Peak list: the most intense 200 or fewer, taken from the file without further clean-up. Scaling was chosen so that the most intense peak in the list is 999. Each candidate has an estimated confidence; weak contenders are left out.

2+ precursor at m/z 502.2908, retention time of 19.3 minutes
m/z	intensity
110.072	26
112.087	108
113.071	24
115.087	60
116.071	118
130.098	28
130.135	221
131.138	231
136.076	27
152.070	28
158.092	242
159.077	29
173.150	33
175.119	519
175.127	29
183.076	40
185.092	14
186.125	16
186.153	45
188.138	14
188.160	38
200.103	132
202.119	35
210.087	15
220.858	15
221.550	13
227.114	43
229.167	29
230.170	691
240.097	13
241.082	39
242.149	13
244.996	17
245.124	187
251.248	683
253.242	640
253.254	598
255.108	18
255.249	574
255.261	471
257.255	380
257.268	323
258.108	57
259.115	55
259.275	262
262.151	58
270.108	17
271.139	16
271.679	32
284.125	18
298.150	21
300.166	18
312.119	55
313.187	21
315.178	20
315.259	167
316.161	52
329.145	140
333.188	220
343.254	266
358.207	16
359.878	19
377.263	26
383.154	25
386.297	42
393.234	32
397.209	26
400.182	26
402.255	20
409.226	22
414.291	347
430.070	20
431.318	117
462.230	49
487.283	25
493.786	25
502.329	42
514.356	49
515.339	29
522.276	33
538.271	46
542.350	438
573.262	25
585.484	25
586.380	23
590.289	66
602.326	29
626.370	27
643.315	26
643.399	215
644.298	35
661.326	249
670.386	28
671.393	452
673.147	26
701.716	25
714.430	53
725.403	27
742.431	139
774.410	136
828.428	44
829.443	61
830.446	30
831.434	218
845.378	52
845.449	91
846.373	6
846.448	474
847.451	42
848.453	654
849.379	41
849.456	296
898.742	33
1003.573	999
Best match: [TMT6plex]-LAQEASR
Probability correct: 99%
Chemical formula: C39[13C]4H75N12[15N]O14
Theoretical neutral mass: 1002.5661 Da
Precursor mass error: +0.9 ppm
Backbone bonds with an ion: 6 of 6
Species: Pisum sativum
Precursor neutral mass: 1002.567 Da
Order taken from the database: none
Labelled peaks: 112.087 (immonium R-NH3), 130.135 (reporter), 131.138 (reporter), 158.092 (y(1)-NH3), 175.119 (y(1)), 230.170 (intact tag), 245.124 (y(2)-NH3), 262.151 (y(2)), 315.178 (y(3)-H2O), 315.259 (a(1)), 316.161 (y(3)-NH3), 329.145 (int(AQE)), 333.188 (y(3)), 343.254 (b(1)), 386.297 (a(2)), 400.182 (int(AQEA)), 414.291 (b(2)), 462.230 (y(4)), 514.356 (a(3)), 542.350 (b(3)), 573.262 (y(5)-NH3), 590.289 (y(5)), 643.315 (y(6)-H2O), 643.399 (a(4)), 644.298 (y(6)-NH3), 661.326 (y(6)), 671.393 (b(4)), 714.430 (a(5)), 725.403 (b(5)-NH3), 742.431 (b(5)), 1003.573 (p)

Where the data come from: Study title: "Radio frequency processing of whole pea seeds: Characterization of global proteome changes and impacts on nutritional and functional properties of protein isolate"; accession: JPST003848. Species sampled: Lathyrus oleraceus subsp. oleraceus. Recorded for this sample: material: seed protein isolate. Proteins were subjected to digestion with trypsin. Analysis was carried out on Q Exactive.